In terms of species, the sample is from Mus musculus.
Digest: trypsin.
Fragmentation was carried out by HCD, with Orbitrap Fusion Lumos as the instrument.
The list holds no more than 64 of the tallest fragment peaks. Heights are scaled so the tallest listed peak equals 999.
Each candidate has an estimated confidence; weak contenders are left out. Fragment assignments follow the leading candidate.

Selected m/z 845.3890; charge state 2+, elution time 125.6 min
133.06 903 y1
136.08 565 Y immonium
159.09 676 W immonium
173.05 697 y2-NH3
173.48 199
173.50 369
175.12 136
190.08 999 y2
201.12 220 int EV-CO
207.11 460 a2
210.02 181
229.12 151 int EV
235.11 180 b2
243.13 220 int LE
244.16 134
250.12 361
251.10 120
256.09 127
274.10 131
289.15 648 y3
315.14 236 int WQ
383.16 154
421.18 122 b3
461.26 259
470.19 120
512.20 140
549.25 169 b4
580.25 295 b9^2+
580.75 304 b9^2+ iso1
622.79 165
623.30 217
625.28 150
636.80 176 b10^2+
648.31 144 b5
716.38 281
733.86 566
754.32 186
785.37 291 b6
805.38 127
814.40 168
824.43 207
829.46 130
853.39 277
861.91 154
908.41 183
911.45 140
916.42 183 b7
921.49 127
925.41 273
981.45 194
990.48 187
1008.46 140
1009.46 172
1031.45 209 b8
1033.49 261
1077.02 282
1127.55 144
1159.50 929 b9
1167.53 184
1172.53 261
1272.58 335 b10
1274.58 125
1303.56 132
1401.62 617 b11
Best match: AYWQVHMDQLEVGN
ID confidence: high, 99%
Modifications: none; Elemental formula: C75H108N20O23S; Monoisotopic mass: 1688.7617 Da; Precursor mass error: +1.0 ppm; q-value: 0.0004; Precursor neutral mass: 1688.763 Da; Peptide ends: one end was not made by the enzyme; Residues the ladder does not order: A1-Y2